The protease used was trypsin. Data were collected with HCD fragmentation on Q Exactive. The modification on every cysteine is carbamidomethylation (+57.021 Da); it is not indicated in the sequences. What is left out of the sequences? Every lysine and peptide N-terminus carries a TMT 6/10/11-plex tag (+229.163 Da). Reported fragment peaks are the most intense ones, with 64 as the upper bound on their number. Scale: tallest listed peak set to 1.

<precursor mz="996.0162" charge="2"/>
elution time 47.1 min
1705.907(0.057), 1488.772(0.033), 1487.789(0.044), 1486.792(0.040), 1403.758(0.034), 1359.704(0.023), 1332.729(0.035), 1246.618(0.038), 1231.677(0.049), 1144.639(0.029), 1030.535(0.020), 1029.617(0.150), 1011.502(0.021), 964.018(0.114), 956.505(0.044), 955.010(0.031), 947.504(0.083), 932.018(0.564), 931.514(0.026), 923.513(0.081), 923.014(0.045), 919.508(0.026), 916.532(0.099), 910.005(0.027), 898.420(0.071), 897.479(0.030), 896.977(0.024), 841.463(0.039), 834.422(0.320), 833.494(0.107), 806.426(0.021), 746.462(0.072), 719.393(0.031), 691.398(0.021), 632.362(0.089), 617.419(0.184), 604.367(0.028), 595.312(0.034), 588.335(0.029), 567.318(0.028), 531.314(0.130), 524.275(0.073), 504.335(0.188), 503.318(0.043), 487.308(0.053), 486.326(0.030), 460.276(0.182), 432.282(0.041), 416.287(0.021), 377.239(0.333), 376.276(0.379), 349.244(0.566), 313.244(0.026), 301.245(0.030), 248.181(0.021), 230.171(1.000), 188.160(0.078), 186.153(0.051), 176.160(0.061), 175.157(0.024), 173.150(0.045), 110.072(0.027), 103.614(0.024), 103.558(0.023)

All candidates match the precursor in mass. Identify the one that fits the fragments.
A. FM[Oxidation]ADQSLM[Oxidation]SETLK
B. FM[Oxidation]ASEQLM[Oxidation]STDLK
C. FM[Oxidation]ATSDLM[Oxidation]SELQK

Answer: C, FM[Oxidation]ATSDLM[Oxidation]SELQK. Totals of matched b and y ions: 4 for A, 4 for B and 10 for C.

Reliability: 0.99
Fragment assignments: {"376.276": "y1 +K", "504.335": "y2 +Q", "617.419": "y3 +L", "746.462": "y4 +E", "833.494": "y5 +S", "377.239": "b1 +F", "524.275": "b2 +M[Oxidation]", "595.312": "b3 +A", "898.420": "b6 +TSD", "1011.502": "b7 +L", "486.326": "y2-H2O", "487.308": "y2-NH3", "916.532": "y6-CH4SO", "1029.617": "y7-CH4SO", "1144.639": "y8-CH4SO", "1231.677": "y9-CH4SO", "1332.729": "y10-CH4SO", "1403.758": "y11-CH4SO", "460.276": "b2-CH4SO", "531.314": "b3-CH4SO", "632.362": "b4-CH4SO", "719.393": "b5-CH4SO", "834.422": "b6-CH4SO", "947.504": "b7-CH4SO", "349.244": "a1", "567.318": "a3", "964.018": "p-CH4SO++", "230.171": "whole tag"}